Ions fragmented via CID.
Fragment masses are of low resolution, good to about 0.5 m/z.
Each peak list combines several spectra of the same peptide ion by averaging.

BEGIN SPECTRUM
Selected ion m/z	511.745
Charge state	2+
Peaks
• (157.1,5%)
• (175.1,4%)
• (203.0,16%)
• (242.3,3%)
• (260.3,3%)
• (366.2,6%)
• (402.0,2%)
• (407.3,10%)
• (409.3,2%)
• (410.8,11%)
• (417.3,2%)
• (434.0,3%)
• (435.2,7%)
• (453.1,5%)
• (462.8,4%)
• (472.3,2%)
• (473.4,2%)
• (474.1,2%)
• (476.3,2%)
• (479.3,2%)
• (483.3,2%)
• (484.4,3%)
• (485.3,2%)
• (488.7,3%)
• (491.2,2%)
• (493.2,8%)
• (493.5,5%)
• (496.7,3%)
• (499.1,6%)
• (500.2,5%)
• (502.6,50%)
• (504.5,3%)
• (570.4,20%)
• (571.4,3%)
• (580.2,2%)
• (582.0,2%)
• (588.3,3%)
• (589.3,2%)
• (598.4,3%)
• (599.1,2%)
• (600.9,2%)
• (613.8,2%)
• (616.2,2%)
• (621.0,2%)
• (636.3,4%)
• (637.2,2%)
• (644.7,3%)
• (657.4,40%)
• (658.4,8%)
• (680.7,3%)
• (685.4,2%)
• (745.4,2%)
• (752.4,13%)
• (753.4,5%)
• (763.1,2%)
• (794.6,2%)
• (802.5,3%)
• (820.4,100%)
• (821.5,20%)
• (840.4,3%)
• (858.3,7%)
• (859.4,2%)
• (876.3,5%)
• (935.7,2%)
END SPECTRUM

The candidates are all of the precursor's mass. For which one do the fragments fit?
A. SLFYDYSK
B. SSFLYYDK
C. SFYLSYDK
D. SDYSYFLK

D; SDYSYFLK.

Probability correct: 99%
Fragment annotation: y6 at 820.4, prec-H2O^2 at 502.6, y5 at 657.4, y6 iso1 at 821.5, y4 at 570.4, b2 at 203.0, y6^2 at 410.8, y3 at 407.3, y5 iso1 at 658.4, b4-H2O at 435.2, b7-H2O at 858.3, b3 at 366.2, b7 at 876.3, b4 at 453.1, a2 at 175.1, y4 iso1 at 571.4, y2 at 260.3, y6-H2O at 802.5, b5 at 616.2, b6-H2O at 745.4, b7-H2O iso1 at 859.4